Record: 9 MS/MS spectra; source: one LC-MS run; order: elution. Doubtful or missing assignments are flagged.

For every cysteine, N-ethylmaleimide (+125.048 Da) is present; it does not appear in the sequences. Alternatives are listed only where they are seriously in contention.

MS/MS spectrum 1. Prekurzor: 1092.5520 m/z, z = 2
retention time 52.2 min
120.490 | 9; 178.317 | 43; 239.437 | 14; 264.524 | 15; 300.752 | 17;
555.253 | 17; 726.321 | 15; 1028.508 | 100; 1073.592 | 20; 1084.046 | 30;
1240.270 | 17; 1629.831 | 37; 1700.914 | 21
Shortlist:
1. TGSTHAGNASQVSDGAAAVLLTR, 0.60
Measured neutral mass: 2183.089 Da
Fragment matches: 555.253 (b6); 726.321 (b8); 1073.592 (y11); 1084.046 (p-NH3^2); 1629.831 (y17); 1700.914 (y18)

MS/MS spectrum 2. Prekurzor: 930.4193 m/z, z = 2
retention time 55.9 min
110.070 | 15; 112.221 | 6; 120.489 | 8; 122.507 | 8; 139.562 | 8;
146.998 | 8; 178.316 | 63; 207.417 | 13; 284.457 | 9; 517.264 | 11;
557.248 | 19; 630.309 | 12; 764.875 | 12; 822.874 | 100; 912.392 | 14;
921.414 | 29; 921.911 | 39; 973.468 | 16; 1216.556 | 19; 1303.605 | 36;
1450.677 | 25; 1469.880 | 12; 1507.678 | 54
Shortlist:
1. NTHGFSGADLTEVCQR, 0.90
Precursor mass error: -1.5 ppm | Backbone bonds with an ion: 7 of 15 | Measured neutral mass: 1858.824 Da
Fragment matches: 110.070 (imm H); 557.248 (b5); 630.309 (y4); 822.874 (y14^2); 921.414 (p-H2O^2); 921.911 (p-NH3^2); 973.468 (y7); 1216.556 (y10); 1303.605 (y11); 1450.677 (y12); 1507.678 (y13)

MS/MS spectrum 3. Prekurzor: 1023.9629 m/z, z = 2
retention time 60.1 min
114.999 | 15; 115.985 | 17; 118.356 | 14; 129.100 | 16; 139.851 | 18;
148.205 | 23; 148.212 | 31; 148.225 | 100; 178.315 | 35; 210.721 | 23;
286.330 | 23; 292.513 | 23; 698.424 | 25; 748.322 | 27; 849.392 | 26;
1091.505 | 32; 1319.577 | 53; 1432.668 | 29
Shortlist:
1. DGSGVGAALCAQAAQAM[+15.9949]EQK, 0.60
Measured neutral mass: 2045.911 Da
Fragment matches: 1091.505 (y10); 1319.577 (y11); 1432.668 (y12)

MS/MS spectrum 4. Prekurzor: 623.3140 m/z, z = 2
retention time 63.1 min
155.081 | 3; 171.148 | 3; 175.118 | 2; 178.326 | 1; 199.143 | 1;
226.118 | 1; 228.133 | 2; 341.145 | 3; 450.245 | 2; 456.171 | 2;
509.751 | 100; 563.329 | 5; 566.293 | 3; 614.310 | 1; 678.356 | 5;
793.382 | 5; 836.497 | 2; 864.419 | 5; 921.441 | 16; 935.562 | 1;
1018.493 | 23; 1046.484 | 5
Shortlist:
1. GGLPGADDLFQR, 0.99
Precursor mass error: -1.2 ppm | Backbone bonds with an ion: 9 of 11 | Measured neutral mass: 1244.613 Da
Fragment matches: 155.081 (int PG); 175.118 (y1); 226.118 (int PGA); 228.133 (b3); 341.145 (int PGAD); 450.245 (y3); 456.171 (int PGADD); 509.751 (y9^2); 563.329 (y4); 566.293 (y10^2); 614.310 (p-H2O^2); 678.356 (y5); 793.382 (y6); 864.419 (y7); 921.441 (y8); 1018.493 (y9)

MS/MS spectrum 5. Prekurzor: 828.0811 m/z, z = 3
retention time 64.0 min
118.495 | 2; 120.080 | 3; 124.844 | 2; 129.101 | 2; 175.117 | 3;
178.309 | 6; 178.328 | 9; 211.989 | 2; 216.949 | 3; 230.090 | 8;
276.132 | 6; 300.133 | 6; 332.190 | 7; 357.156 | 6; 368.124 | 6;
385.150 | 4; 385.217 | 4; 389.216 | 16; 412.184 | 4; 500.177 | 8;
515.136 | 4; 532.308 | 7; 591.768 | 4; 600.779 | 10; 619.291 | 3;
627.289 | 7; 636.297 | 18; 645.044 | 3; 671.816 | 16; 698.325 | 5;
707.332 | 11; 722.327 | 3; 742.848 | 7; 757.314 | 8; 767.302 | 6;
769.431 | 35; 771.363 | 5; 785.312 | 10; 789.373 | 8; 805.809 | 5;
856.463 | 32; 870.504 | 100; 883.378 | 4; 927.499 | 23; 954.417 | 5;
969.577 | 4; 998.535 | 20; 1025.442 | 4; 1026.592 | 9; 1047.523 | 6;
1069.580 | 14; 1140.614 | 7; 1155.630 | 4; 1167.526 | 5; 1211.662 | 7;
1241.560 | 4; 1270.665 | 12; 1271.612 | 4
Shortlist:
1. QFLPDTSPEGQAAAAAASPAQGLAGR, 0.90
Precursor mass error: -1.3 ppm | Backbone bonds with an ion: 11 of 25 | Measured neutral mass: 2481.221 Da
Fragment matches: 120.080 (imm F); 175.117 (y1); 276.132 (b2); 385.217 (y8^2); 389.216 (b3); 412.184 (int PEGQ); 769.431 (y8); 771.363 (b7-H2O); 789.373 (b7); 856.463 (y9); 927.499 (y10); 998.535 (y11); 1047.523 (y23^2); 1069.580 (y12); 1140.614 (y13); 1211.662 (y14); 1271.612 (b12)

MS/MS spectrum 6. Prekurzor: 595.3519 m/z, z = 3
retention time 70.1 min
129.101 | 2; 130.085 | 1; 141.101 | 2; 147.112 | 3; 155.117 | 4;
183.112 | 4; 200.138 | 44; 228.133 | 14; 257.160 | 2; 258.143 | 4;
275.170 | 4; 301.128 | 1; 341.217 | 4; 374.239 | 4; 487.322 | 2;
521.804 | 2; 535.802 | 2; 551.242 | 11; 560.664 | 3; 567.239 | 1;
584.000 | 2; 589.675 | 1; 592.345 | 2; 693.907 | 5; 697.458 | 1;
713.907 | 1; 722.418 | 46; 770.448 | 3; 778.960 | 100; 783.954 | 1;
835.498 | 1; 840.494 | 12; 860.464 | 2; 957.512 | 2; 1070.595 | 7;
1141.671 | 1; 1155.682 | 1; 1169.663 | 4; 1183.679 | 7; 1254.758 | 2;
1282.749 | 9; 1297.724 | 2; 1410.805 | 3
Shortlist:
1. NILGGTVFREPIIVQK, 0.99
Precursor mass error: -1.0 ppm | Backbone bonds with an ion: 9 of 15 | Measured neutral mass: 1783.034 Da
Fragment matches: 129.101 (y1-H2O); 130.085 (y1-NH3); 147.112 (y1); 200.138 (a2); 228.133 (b2); 257.160 (y2-H2O); 258.143 (y2-NH3); 275.170 (y2); 341.217 (b3); 374.239 (y3); 487.322 (y4); 589.675 (p-NH3^3); 693.907 (y12^2); 697.458 (y6); 713.907 (y13-NH3^2); 722.418 (y13^2); 770.448 (y14-NH3^2); 778.960 (y14^2); 835.498 (y15^2); 1297.724 (b12); 1410.805 (b13)

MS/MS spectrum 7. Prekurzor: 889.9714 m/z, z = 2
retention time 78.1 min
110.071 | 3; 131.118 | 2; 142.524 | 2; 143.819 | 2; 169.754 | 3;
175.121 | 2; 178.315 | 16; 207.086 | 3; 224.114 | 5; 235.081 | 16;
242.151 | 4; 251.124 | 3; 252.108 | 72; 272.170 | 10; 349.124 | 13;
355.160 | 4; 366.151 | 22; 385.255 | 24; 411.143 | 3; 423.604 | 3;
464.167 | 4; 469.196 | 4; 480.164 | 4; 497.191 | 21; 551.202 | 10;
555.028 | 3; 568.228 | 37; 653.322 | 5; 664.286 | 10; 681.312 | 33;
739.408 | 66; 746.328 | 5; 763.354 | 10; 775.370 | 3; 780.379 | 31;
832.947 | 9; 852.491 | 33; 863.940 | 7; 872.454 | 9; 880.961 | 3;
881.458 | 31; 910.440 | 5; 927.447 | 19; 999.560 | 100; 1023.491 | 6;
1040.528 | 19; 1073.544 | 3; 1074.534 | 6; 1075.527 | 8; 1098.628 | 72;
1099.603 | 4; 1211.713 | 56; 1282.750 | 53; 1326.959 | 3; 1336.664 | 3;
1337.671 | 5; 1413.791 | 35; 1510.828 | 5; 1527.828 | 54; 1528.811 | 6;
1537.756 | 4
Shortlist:
1. NHNMALVFLPAADIPR, 0.99
Precursor mass error: -0.8 ppm | Backbone bonds with an ion: 12 of 15 | Measured neutral mass: 1777.928 Da
Fragment matches: 110.071 (imm H); 175.121 (y1); 224.114 (a2); 235.081 (b2-NH3); 252.108 (b2); 272.170 (y2); 349.124 (b3-NH3); 355.160 (int PAAD); 366.151 (b3); 385.255 (y3); 469.196 (a4); 480.164 (b4-NH3); 497.191 (b4); 551.202 (b5-NH3); 568.228 (b5); 653.322 (a6); 664.286 (b6-NH3); 681.312 (b6); 739.408 (y7); 763.354 (b7-NH3); 780.379 (b7); 832.947 (y15^2); 852.491 (y8); 880.961 (p-H2O^2); 881.458 (p-NH3^2); 927.447 (b8); 999.560 (y9); 1040.528 (b9); 1098.628 (y10); 1211.713 (y11); 1282.750 (y12); 1413.791 (y13); 1527.828 (y14)

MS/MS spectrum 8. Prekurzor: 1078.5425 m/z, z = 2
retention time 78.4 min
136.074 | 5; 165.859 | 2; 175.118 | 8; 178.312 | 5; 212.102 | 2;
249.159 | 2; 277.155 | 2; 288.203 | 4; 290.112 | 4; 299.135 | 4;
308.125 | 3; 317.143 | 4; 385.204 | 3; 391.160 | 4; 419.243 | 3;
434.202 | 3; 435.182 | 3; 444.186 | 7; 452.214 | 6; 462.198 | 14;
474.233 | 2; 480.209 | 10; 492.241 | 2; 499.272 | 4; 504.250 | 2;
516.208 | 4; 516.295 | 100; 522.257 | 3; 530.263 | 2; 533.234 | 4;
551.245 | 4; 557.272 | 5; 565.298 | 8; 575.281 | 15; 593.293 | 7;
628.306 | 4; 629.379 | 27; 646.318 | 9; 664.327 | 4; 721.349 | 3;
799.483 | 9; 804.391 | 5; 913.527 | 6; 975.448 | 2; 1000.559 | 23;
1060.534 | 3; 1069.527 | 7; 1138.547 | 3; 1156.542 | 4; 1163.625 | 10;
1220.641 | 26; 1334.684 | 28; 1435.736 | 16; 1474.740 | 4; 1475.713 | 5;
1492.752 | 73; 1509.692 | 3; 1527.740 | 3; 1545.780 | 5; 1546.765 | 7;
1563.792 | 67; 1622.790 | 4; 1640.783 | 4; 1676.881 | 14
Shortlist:
1. ATGSYIAGTNGYSNGIIPMLR, 0.99
Precursor mass error: -1.3 ppm | Backbone bonds with an ion: 16 of 20 | Measured neutral mass: 2155.070 Da
Fragment matches: 136.074 (imm Y); 175.118 (y1); 212.102 (b3-H2O); 249.159 (int YI-CO); 277.155 (int YI); 288.203 (y2); 290.112 (int GSY-H2O); 299.135 (b4-H2O); 308.125 (int GSY); 317.143 (b4); 419.243 (y3); 452.214 (a5); 462.198 (b5-H2O); 480.209 (b5); 499.272 (y4-NH3); 516.295 (y4); 565.298 (a6); 575.281 (b6-H2O); 593.293 (b6); 629.379 (y5); 646.318 (b7-H2O); 664.327 (b7); 721.349 (b8); 799.483 (y7); 804.391 (b9-H2O); 913.527 (y8); 975.448 (b11-H2O); 1000.559 (y9); 1069.527 (p-H2O^2); 1163.625 (y10); 1220.641 (y11); 1334.684 (y12); 1435.736 (y13); 1474.740 (y14-H2O); 1475.713 (y14-NH3); 1492.752 (y14); 1509.692 (b16-H2O); 1545.780 (y15-H2O); 1546.765 (y15-NH3); 1563.792 (y15); 1622.790 (b17-H2O); 1640.783 (b17); 1676.881 (y16)

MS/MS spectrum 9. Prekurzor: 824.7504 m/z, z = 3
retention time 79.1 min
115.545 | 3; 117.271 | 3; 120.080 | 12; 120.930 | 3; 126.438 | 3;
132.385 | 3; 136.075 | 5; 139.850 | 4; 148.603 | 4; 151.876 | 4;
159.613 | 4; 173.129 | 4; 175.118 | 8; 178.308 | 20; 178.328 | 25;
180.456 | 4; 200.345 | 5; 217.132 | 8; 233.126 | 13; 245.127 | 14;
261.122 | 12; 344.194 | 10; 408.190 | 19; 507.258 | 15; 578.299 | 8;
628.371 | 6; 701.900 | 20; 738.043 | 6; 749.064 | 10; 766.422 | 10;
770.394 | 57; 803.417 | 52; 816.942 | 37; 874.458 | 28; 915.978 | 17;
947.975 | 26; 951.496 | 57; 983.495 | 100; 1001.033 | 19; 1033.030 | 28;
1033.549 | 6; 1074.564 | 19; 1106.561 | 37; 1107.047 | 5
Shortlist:
1. YPFVAM[+15.9949]DTEFPGVVARPIGSFR, 0.90
Precursor mass error: -0.6 ppm | Backbone bonds with an ion: 11 of 21 | Measured neutral mass: 2471.229 Da
Fragment matches: 120.080 (imm F); 136.075 (imm Y); 175.118 (y1); 217.132 (int PF-CO); 233.126 (a2); 245.127 (int PF); 261.122 (b2); 344.194 (int PFV); 408.190 (b3); 507.258 (b4); 578.299 (b5); 628.371 (y12^2); 701.900 (y13^2); 738.043 (y20^3); 766.422 (y14^2); 770.394 (y21^3); 803.417 (p-CH4SO^3); 816.942 (y15^2); 874.458 (y16^2); 915.978 (y17-CH4SO^2); 947.975 (y17^2); 951.496 (y18-CH4SO^2); 983.495 (y18^2); 1001.033 (y19-CH4SO^2); 1033.030 (y19^2); 1074.564 (y20-CH4SO^2); 1106.561 (y20^2)

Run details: Organisms in this study: Yarrowia lipolytica and Rhodotorula toruloides. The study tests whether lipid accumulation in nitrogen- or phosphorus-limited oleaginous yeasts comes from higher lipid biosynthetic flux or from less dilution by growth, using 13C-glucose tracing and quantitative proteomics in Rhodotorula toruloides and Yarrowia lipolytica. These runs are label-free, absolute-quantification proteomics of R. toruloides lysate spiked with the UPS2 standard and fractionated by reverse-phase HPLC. Recorded for this sample: strain: IFO0880; material: cells; method: label-free data-dependent acquisition, Orbitrap Fusion Lumos. Enzyme used for proteolysis: trypsin. Fragmentation by HCD.